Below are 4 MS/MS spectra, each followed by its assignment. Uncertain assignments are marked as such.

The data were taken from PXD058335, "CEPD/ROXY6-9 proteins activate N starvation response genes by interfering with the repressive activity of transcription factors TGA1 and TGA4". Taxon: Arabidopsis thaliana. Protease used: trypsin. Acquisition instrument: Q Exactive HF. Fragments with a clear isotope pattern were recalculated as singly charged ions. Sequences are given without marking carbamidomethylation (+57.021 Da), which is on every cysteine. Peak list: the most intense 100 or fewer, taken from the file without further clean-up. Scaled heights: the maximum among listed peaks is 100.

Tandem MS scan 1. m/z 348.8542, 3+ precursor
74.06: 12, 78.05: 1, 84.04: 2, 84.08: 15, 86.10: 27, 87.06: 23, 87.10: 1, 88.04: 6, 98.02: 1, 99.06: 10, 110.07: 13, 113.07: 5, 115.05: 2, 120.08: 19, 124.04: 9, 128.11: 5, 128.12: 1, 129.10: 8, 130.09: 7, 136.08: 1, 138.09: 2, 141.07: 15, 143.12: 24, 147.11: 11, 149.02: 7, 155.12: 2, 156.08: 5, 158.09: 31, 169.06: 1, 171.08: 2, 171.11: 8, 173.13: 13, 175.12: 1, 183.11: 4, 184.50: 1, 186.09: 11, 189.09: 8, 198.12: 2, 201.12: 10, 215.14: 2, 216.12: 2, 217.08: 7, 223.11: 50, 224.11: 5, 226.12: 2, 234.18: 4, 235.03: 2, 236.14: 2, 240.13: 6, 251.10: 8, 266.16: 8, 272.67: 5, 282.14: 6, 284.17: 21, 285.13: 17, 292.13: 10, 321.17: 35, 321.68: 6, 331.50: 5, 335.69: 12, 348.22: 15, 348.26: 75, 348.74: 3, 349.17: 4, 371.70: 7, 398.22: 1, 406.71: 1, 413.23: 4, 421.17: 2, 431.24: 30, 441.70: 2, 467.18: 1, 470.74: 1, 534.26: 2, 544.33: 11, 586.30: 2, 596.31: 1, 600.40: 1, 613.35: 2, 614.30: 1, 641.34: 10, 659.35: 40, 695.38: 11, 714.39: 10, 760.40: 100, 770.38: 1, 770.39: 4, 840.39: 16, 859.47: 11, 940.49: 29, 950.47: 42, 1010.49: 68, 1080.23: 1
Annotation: 147.11: y1 +K, 74.06: y1^2, 284.17: y2 +H, 431.24: y3 +F, 216.12: y3^2, 544.33: y4 +I, 272.67: y4^2, 659.35: y5 +S[+27.9949], 760.40: y6 +T, 859.47: y7 +V, 186.09: b2 +NA, 129.10: y1-H2O, 130.09: y1-NH3, 266.16: y2-H2O, 413.23: y3-H2O, 641.34: y5-H2O, 321.17: y5-H2O^2, 371.70: y6-H2O^2, 169.06: b2-NH3, 87.06: a1, 158.09: a2, 143.12: internal AV-CO, 171.11: internal AV, 173.13: internal VT-CO, 183.11: internal VT-H2O, 189.09: internal TS[+27.9949]-CO, 201.12: internal VT, 217.08: internal TS[+27.9949], 398.22: internal IFH, 84.08: Imm-K-NH3, 86.10: Imm-L/I, 110.07: Imm-H, 120.08: Imm-F, 87.10: Imm-L/I+i
Match: NAVTS[+27.9949]IFHK (90%)
Share of listed intensity explained: 51%; Measured neutral mass: 1043.541 Da; Order taken from the database: N1-A2

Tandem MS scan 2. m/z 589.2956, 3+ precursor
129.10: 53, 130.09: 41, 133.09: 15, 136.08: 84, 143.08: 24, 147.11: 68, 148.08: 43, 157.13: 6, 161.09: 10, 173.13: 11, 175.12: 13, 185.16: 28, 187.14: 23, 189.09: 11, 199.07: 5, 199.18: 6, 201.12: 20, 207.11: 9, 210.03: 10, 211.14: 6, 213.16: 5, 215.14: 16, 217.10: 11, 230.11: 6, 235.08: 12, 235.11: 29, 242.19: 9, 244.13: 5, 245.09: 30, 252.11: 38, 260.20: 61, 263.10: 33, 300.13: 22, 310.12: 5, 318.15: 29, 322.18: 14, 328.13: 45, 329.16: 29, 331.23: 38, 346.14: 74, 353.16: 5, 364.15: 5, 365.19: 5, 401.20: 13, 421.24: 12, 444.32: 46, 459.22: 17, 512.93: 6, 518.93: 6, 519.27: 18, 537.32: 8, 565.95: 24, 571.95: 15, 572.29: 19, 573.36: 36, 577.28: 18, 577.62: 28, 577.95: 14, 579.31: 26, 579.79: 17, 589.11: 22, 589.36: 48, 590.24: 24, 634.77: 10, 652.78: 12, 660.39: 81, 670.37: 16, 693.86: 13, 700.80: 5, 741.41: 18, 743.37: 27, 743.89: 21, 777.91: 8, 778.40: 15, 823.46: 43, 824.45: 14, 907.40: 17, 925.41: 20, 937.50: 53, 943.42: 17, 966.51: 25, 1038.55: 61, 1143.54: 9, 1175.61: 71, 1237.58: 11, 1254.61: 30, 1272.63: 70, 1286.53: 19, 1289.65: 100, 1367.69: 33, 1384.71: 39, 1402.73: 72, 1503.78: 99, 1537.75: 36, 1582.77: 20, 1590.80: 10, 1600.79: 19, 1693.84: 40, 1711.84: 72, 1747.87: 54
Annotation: 147.11: y1 +K, 260.20: y2 +L, 331.23: y3 +A, 444.32: y4 +L, 573.36: y5 +E, 660.39: y6 +S, 823.46: y7 +Y, 937.50: y8 +N, 1038.55: y9 +T, 1175.61: y10 +H, 1289.65: y11 +N, 1402.73: y12 +L, 1503.78: y13 +T, 263.10: b2 +FS[+27.9949], 364.15: b3 +T, 943.42: b8, 129.10: y1-H2O, 130.09: y1-NH3, 242.19: y2-H2O, 579.31: y10-H2O^2, 579.79: y10-NH3^2, 1272.63: y11-NH3, 1384.71: y12-H2O, 743.89: y13-NH3^2, 1600.79: y14-H2O, 245.09: b2-H2O, 346.14: b3-H2O, 459.22: b4-H2O, 925.41: b8-H2O, 652.78: b11-H2O^2, 235.11: a2, 187.14: internal TL-CO, 215.14: internal TL, 252.11: internal NH, 353.16: internal NHT, 365.19: internal LNH, 401.20: internal SELA, 136.08: Imm-Y
Match: FS[+27.9949]TLNHTNYSELALK (40%) / FST[+27.9949]LNHTNYSELALK (25%) / [+27.9949]-FSTLNHTNYSELALK (20%)
The peaks do not settle the modification site.
Measured neutral mass: 1764.865 Da

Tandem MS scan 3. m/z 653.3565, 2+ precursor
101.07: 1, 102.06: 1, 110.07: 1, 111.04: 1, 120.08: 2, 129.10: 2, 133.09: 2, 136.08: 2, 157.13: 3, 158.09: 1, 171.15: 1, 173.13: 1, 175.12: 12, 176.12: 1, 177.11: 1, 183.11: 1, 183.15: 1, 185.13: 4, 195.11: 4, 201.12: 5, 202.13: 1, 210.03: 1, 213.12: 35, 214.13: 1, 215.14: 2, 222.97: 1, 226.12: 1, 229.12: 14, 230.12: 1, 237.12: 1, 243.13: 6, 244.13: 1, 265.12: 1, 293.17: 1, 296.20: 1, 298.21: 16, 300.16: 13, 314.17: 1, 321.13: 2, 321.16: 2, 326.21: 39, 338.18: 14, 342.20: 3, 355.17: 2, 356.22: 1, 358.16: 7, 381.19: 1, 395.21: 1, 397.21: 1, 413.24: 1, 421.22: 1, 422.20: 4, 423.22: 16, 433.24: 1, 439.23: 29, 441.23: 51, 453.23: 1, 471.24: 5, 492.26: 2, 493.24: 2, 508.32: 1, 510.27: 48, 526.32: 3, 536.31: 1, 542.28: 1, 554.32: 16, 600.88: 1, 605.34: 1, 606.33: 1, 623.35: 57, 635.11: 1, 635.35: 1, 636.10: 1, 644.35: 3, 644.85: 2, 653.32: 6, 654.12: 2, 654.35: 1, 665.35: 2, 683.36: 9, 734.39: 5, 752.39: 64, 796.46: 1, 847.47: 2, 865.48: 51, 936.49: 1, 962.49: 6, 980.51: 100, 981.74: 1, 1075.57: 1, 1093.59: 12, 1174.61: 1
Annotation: 175.12: y1 +R, 338.18: y2 +Y, 439.23: y3 +T, 510.27: y4 +A, 623.35: y5 +I, 752.39: y6 +E, 865.48: y7 +L, 433.24: y7^2, 980.51: y8 +D, 1093.59: y9 +L, 213.12: b2 +[+27.9949]-LA, 326.21: b3 +L, 441.23: b4 +D, 554.32: b5 +L, 683.36: b6 +E, 158.09: y1-NH3, 421.22: y3-H2O, 422.20: y3-NH3, 492.26: y4-H2O, 493.24: y4-NH3, 605.34: y5-H2O, 734.39: y6-H2O, 847.47: y7-H2O, 962.49: y8-H2O, 1075.57: y9-H2O, 195.11: b2-H2O, 423.22: b4-H2O, 536.31: b5-H2O, 665.35: b6-H2O, 185.13: a2, 298.21: a3, 413.24: a4, 526.32: a5, 644.35: p-H2O^2, 201.12: internal LD-CO, 215.14: internal LE-CO, 229.12: internal LD, 237.12: internal TY-CO, 243.13: internal LE, 265.12: internal TY, 300.16: internal ALD, 314.17: internal EIA, 342.20: internal LDL, 356.22: internal LEI, 358.16: internal DLE, 471.24: internal LDLE, 102.06: Imm-E, 136.08: Imm-Y, 176.12: y1+i, 202.13: internal LD-CO+i, 214.13: b2+i, 230.12: internal LD+i, 644.85: p-H2O^2+i
Match: [+27.9949]-LALDLEIATYR (80%) / [+27.9949]-LALDIEIATYR (10%)
The I/L forms fit the peaks equally well.
Measured neutral mass: 1304.698 Da

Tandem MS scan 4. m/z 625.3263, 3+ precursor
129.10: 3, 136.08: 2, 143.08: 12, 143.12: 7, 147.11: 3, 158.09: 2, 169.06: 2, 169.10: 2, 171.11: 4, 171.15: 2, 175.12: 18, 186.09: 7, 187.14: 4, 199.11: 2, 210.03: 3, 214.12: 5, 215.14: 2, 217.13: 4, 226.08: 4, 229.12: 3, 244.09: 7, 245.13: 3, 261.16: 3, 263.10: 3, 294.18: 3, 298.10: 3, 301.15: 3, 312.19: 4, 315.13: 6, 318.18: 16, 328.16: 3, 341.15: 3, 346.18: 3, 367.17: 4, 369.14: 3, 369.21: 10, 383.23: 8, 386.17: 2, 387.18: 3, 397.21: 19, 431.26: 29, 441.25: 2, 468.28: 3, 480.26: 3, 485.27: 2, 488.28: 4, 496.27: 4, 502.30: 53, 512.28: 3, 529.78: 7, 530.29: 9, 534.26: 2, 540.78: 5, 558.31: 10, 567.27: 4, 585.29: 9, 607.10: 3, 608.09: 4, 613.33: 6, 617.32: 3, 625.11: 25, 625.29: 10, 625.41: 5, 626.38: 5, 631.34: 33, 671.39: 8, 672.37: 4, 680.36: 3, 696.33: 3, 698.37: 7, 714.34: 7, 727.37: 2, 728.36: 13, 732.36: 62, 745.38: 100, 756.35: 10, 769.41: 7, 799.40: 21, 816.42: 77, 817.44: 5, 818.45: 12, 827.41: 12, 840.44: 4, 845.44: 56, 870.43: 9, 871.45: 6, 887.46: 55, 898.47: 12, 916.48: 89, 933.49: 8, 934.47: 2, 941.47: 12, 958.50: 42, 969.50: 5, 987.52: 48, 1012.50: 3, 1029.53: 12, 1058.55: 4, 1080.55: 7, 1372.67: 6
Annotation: 175.12: y1 +R, 318.18: y2 +E[+14.0157], 431.26: y3 +L, 502.30: y4 +A, 631.34: y5 +E, 745.38: y6 +N, 816.42: y7 +A, 887.46: y8 +A, 958.50: y9 +A, 1029.53: y10 +A, 245.13: b2 +FP, 346.18: b3 +T, 530.29: b5 +LA, 732.36: b7 +SD, 845.44: b8 +I, 916.48: b9 +A, 987.52: b10 +A, 1058.55: b11 +A, 1372.67: b14 +ANE, 158.09: y1-NH3, 301.15: y2-NH3, 485.27: y4-NH3, 613.33: y5-H2O, 727.37: y6-H2O, 728.36: y6-NH3, 799.40: y7-NH3, 870.43: y8-NH3, 941.47: y9-NH3, 1012.50: y10-NH3, 328.16: b3-H2O, 441.25: b4-H2O, 714.34: b7-H2O, 898.47: b9-H2O, 969.50: b10-H2O, 217.13: a2, 817.44: a8, 143.08: internal AA, 171.11: internal PT-CO, 186.09: internal AN, 187.14: internal TL-CO, 199.11: internal PT, 214.12: internal AAA, 215.14: internal TL, 226.08: internal NE-H2O, 229.12: internal DI, 244.09: internal NE, 294.18: internal PTL-H2O, 312.19: internal PTL, 315.13: internal ANE, 383.23: internal PTLA, 386.17: internal AANE, 387.18: internal LASD, 585.29: internal PTLASD
Match: FPTLASDIAAAANEALE[+14.0157]R (90%)
Share of listed intensity explained: 78%; From protein: Phragmoplastin DRP1C (DRP1C, Q8LF21); Protein's organism: Arabidopsis thaliana; Measured neutral mass: 1872.957 Da; Order taken from the database: F1-P2, L4-A5, S6-D7